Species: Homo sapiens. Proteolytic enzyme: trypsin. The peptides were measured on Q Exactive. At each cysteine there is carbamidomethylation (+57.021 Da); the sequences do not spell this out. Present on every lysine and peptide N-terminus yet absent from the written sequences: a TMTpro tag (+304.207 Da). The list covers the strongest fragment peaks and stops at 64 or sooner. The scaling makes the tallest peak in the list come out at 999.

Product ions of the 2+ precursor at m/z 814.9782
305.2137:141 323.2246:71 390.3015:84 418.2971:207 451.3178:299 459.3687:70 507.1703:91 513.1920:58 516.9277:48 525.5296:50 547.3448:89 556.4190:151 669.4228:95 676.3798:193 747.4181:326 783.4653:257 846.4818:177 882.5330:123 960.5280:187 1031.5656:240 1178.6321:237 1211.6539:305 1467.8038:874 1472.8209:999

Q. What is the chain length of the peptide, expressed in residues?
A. 9 residues long.

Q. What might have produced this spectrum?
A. IEEAVNAFK
Conf.: very strong

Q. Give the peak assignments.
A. 305.2137: whole tag | 390.3015: a1+ | 418.2971: b1+ | 451.3178: y1+ | 669.4228: y3+ | 676.3798: b3+ | 747.4181: b4+ | 783.4653: y4+ | 846.4818: b5+ | 882.5330: y5+ | 960.5280: b6+ | 1031.5656: b7+ | 1178.6321: b8+ | 1211.6539: y8+